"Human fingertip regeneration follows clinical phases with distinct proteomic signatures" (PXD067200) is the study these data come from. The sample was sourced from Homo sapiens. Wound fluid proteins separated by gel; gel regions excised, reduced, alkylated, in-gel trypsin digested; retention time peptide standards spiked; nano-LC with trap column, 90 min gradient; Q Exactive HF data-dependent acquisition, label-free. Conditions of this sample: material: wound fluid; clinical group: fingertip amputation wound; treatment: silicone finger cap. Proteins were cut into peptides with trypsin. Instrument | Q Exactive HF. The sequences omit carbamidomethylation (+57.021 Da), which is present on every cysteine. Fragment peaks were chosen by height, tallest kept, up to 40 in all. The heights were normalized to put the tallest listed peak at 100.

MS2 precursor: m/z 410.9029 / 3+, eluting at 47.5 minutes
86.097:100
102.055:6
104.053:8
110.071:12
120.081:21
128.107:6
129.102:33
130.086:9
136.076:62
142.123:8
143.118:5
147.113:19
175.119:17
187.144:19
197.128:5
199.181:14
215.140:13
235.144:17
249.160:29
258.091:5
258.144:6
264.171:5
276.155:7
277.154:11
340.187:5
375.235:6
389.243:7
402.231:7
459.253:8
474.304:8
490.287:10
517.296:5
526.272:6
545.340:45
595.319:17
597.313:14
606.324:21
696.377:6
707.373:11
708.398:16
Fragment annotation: 147.113 [y1+ +K], 276.155 [y2+ +E], 389.243 [y3+ +L], 490.287 [y4+ +T], 129.102 [y1-H2O+], 130.086 [y1-NH3+], 258.144 [y2-H2O+], 86.097 [L/I immonium], 102.055 [E immonium]
Candidate sequences:
1. KIEEQLTLEK	strong
Theoretical neutral mass: 1229.6867 Da
Error: +0.1 ppm
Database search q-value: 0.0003
Residues whose order the peaks leave open: K1-L6